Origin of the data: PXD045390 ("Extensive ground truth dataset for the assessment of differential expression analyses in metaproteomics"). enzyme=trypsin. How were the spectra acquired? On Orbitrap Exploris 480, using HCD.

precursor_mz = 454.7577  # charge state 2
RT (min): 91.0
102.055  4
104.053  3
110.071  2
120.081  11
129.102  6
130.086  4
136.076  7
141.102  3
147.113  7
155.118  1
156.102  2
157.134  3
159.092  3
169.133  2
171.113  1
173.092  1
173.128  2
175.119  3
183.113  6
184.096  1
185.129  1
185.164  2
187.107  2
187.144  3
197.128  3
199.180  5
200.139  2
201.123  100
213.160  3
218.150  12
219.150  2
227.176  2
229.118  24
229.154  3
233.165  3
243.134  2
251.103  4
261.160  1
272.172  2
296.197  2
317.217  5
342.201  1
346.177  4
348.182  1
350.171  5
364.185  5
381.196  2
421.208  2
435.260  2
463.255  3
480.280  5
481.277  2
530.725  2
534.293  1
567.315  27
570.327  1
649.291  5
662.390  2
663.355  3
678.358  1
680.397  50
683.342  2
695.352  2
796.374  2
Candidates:
1) DLLSYVAK	high
Modifications: none
Chemical formula: C42H69N9O13
Monoisotopic mass: 907.5015 Da
Matched intensity: 74%
Bond coverage: 6 of 7
Precursor neutral mass: 907.501 Da
Order not fixed by the main ion series: D1-L2
Fragment assignments:
102.055  4 <n/a>
104.053  3 <n/a>
110.071  2 <n/a>
120.081  11 <n/a>
129.102  6 <y(1)-18>
130.086  4 <y(1)-17>
136.076  7 <imm(Y)>
141.102  3 <n/a>
147.113  7 <y(1)>
155.118  1 <n/a>
156.102  2 <n/a>
157.134  3 <n/a>
159.092  3 <n/a>
169.133  2 <n/a>
171.113  1 <VA internal>
173.092  1 <n/a>
173.128  2 <n/a>
175.119  3 <n/a>
183.113  6 <n/a>
184.096  1 <n/a>
185.129  1 <n/a>
185.164  2 <n/a>
187.107  2 <n/a>
187.144  3 <n/a>
197.128  3 <n/a>
199.180  5 <LL-28 internal>
200.139  2 <y(2)-18>
201.123  100 <a(2)>
213.160  3 <n/a>
218.150  12 <y(2)>
219.150  2 <n/a>
227.176  2 <LL internal>
229.118  24 <b(2)>
229.154  3 <n/a>
233.165  3 <n/a>
243.134  2 <n/a>
251.103  4 <SY internal>
261.160  1 <n/a>
272.172  2 <n/a>
296.197  2 <n/a>
317.217  5 <y(3)>
342.201  1 <b(3)>
346.177  4 <LSY-18 internal>
348.182  1 <n/a>
350.171  5 <SYV internal>
364.185  5 <LSY internal>
381.196  2 <n/a>
421.208  2 <SYVA internal>
435.260  2 <n/a>
463.255  3 <y(4)-17>
480.280  5 <y(4)>
481.277  2 <n/a>
530.725  2 <n/a>
534.293  1 <n/a>
567.315  27 <y(5)>
570.327  1 <n/a>
649.291  5 <n/a>
662.390  2 <y(6)-18>
663.355  3 <n/a>
678.358  1 <n/a>
680.397  50 <y(6)>
683.342  2 <n/a>
695.352  2 <n/a>
796.374  2 <n/a>